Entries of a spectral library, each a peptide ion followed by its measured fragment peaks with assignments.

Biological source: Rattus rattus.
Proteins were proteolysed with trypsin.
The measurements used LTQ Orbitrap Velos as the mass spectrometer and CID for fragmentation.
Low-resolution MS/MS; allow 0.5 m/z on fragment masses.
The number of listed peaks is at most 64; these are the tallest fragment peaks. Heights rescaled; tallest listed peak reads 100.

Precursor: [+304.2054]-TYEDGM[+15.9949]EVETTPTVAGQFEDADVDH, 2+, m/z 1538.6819
556.2 5 y5
671.2 5 y6
719.4 5
741.7 5
813.5 27 b4
814.5 9 b4 13C
870.6 6 b5
947.5 14 y8
953.4 5
1017.6 6 b6
1082.6 10
1116.3 6
1132.6 11 y10 or y21²⁺
1133.6 15
1146.5 26 b7
1181.8 24
1182.7 5
1203.6 21 y11
1204.6 12 y11 13C
1245.7 9 b8
1246.6 7 b8 13C
1310.6 16
1345.7 12
1374.7 16 b9
1375.6 5 b9 13C
1411.7 11
1430.0 6
1431.8 5
1457.7 9 b10-H2O
1469.9 6
1474.9 6
1475.8 14 b10
1476.8 23
1482.8 17 y14-H2O
1483.8 6
1494.7 14
1498.2 8
1500.8 100 y14
1501.7 52 y14 13C
1502.9 7
1507.1 34
1558.7 15 b11-H2O
1559.8 6
1576.8 11 b11
1577.8 7 b11 13C
1583.8 5 y15-H2O
1601.8 21 y15
1602.9 9 y15 13C
1684.9 5 y16-H2O
1702.8 25 y16
1810.2 8
1814.0 5 y17-H2O
1832.0 15 y17
1832.9 8 y17 13C
1855.8 9
1856.6 5
1873.9 13 b14
1875.1 9
1880.9 13
1927.1 6 b15-H2O
1931.0 5 y18
1931.8 6 y18 13C
1944.9 8 b15
1946.0 25
Confidence: secure

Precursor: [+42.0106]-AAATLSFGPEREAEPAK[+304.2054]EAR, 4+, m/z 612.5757
185.0 3 b2
246.1 3 y2
256.1 7 b3
311.3 2
339.2 12 b4-H2O
340.2 2
357.2 9 b4 or y3-H2O
424.3 2
434.2 2
451.4 2
452.3 20 b5-H2O
453.2 6 b5-H2O 13C
470.3 8 b5
488.3 17 y6²⁺
533.0 2
539.2 5
540.1 2
544.5 12
546.8 2
553.0 7 y7²⁺
557.3 9 b6
558.3 3 b6 13C
562.3 19
563.1 41 y12³⁺
563.8 9
566.6 3
569.5 2
572.6 2
575.6 6
580.0 33
581.0 2
582.3 61 y13³⁺
584.4 5
588.3 3
631.3 49 y14³⁺
632.1 2
636.1 2
637.2 5
653.1 7
654.1 3
660.3 100 y15³⁺
662.4 2
672.6 8 b13²⁺
686.3 16 b7-H2O
687.3 7 b7-H2O 13C
692.0 5
698.0 54 y16³⁺
704.4 3 b7
725.7 9
728.1 3
731.8 81 y17³⁺
734.6 2
735.3 3
737.0 6 b14²⁺
743.7 2
749.4 23
755.4 21 y18³⁺
761.4 22 b8
762.5 6 b8 13C
773.1 17
779.0 5
791.6 2
920.6 5
921.7 4
Confidence: secure

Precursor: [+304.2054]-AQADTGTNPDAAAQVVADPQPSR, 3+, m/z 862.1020
299.3 11
304.3 10
305.3 10
309.3 6
327.3 4
359.4 16 y3
504.4 5 b2
523.3 4
556.3 4
575.3 6
584.3 86 y5
585.3 39 y5 13C
586.4 5
591.2 8
616.5 4
632.5 7
633.5 5
655.4 4 y13²⁺
661.6 4
674.9 4
681.4 6 y6-H2O
690.4 12 b4
699.4 100 y6
700.4 29 y6 13C
701.5 4
708.5 4
709.6 6 b12²⁺
770.4 38 y7
771.4 8 y7 13C
791.5 5 b5
797.5 29
798.6 22
815.2 4
827.3 4
869.6 4
870.5 9
894.7 4
899.5 4
908.2 17 b16²⁺
909.1 4
943.7 23 b17²⁺
944.6 4
949.6 7 b7
950.6 6
968.6 10 y9
969.6 12
1001.0 8 b18²⁺
1001.9 5
1063.7 34 b8
1064.7 14 b8 13C
1090.7 13
1091.6 9
1092.7 4
1113.9 4
1114.6 4
1131.7 5
1146.2 5
1275.6 7 b10
1346.8 9 b11
1417.7 9 b12
1418.8 5 b12 13C
1419.9 5
1489.0 4
1490.8 4
Confidence: secure

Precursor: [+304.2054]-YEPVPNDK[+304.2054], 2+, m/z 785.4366
305.4 7
419.4 8
440.4 15 a1
450.4 5
451.4 61 y1
452.5 5 y1 13C
468.3 48 b1
469.4 6 b1 13C
490.4 6
538.4 13
557.4 4
559.3 5
566.3 8 y2
569.4 14 a2
589.4 8
596.4 7
597.4 100 b2
598.4 16 b2 13C
653.5 5
670.4 4
694.5 14 b3
702.6 5
731.2 10
732.2 10
753.0 5
759.6 4 y4-H2O
760.5 5 y4-NH3
793.5 34 b4
794.5 7 b4 13C
869.6 4
955.7 4 y6-H2O
972.6 5
973.6 97 y6
974.6 36 y6 13C
982.6 9
1033.7 14
1081.7 4
1084.7 31
1085.8 13
1102.7 14 y7
1103.7 4 y7 13C
1119.6 53 b7
1120.6 23 b7 13C
1136.6 6
1137.6 6
1247.7 5
1248.7 7
1264.7 6
1265.7 73
1266.7 49
1347.7 4
1348.7 4
1349.7 8
1350.7 9
1351.7 20
1352.7 12
1405.8 4
1407.8 5
1410.8 5
1423.8 6
1424.8 6
1425.8 5
1426.8 5
1427.8 4
Confidence: secure